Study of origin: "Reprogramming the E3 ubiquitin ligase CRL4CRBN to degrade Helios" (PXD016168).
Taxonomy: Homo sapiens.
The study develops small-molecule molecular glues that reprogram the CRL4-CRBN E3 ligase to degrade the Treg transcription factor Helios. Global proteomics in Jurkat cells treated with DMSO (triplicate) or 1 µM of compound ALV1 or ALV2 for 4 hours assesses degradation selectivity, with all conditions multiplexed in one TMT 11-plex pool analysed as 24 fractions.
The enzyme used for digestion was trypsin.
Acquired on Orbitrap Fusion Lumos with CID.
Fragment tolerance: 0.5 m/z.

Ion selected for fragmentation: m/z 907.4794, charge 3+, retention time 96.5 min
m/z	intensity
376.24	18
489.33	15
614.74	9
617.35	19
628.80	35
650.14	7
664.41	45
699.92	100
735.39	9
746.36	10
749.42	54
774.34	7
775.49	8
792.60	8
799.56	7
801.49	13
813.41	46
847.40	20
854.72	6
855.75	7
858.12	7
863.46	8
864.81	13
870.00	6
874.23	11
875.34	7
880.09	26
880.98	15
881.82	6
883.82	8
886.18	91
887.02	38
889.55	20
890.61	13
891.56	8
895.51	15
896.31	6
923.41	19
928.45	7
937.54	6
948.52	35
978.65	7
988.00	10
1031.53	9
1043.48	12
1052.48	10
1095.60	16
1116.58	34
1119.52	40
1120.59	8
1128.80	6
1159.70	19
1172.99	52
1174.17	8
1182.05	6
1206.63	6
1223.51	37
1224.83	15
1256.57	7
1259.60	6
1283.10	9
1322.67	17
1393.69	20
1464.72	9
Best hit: [TMT6plex]-AGPSYSMPVHAAVQM[Oxidation]TTEQLK[TMT6plex] 99%
Mods: a TMT 6/10/11-plex tag on the N-terminus, oxidation on M15 and a TMT 6/10/11-plex tag on K21; Elemental formula: C113[13C]8H196N28[15N]2O36S2; Intensity explained: 63%; Cleavages seen: 14 of 20; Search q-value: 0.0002; Protein: Helicase-like transcription factor (HLTF, Q14527); Residues: 191-211; Observed mass: 2719.416 Da; Order not fixed by the main ion series: A1-G2, P3-M7, P8-V9
Fragment assignments: y1 at 376.24, y2 at 489.33, y3 at 617.35, y4 at 746.36, y5 at 847.40, y6 at 948.52, y7 at 1095.60, y8 at 1223.51, y9 at 1322.67, y10 at 1393.69, y11 at 1464.72, y12^2+ at 801.49, y19^2+ at 1182.05, b7 at 923.41, b9 at 1119.52, b10 at 1256.57, b10^2+ at 628.80, b11^2+ at 664.41, b12^2+ at 699.92, b13^2+ at 749.42, b14^2+ at 813.41, b16^2+ at 937.54, b17^2+ at 988.00, b18^2+ at 1052.48, b19^2+ at 1116.58, b20^2+ at 1172.99, y8-NH3 at 1206.63, b6-H2O at 774.34, b16-H2O^2+ at 928.45, b18-H2O^2+ at 1043.48, b9 13C at 1120.59